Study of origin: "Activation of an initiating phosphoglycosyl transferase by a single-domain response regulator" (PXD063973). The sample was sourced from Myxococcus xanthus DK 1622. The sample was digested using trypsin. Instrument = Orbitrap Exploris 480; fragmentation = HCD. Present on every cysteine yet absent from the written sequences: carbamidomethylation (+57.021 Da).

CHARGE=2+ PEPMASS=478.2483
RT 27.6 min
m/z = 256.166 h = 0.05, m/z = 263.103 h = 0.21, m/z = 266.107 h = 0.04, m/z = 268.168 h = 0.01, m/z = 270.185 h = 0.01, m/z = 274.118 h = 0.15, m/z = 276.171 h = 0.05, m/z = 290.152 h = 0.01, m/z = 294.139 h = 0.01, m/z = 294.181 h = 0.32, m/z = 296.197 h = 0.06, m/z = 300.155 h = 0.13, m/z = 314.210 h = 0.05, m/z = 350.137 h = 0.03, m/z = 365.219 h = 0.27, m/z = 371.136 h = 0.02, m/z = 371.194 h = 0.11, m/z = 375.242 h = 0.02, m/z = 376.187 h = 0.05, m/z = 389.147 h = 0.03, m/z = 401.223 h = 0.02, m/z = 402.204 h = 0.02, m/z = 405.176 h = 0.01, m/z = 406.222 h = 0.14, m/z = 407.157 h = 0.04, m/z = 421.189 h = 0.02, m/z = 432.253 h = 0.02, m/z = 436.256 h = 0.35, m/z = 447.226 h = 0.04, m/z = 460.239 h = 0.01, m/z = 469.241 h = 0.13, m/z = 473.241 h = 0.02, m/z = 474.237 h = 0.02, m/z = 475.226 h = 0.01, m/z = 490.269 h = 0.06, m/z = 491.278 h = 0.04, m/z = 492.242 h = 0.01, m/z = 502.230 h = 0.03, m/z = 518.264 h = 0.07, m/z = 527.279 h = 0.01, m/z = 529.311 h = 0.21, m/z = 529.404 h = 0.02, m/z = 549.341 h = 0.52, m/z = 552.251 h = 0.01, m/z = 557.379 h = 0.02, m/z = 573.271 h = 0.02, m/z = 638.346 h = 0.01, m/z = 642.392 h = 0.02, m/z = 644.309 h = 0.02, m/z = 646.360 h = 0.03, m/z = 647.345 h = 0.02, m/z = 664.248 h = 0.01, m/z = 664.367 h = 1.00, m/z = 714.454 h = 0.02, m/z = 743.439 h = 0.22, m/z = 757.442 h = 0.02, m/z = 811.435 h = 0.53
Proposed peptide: GSFDLAAFK (prob. 99%)
Molecular formula: C45H66N10O13; Calculated mass: 954.4811 Da; Mass error: +1.0 ppm; Matched intensity: 79%; Protein match: Peptidase, S8A (Subtilisin) subfamily (MXAN_0653, Q1DEK2); Measured neutral mass: 954.482 Da; Order taken from the database: G1-S2, F8-K9
Fragment ions:
256.17  int LAA
263.10  int FD
274.12  b3-H2O
276.17  y2-H2O
290.15  int AAF
294.18  y2
300.16  int DLA
350.14  int SFD
365.22  y3
371.19  int DLAA
376.19  int FDL
389.15  b4-H2O
406.22  y7²⁺
407.16  b4
436.26  y4
447.23  int FDLA
469.24  parent-H2O²⁺
502.23  b5-H2O
549.34  y5
573.27  b6-H2O
644.31  b7-H2O
646.36  y6-H2O
647.35  y6-NH3
664.37  y6
811.44  y7
Another precursor seems to contribute: VITIPGLSR, charge 2, m/z 478.30; its peaks: b3 314.21, y5 529.31, y6 642.39, y7 743.44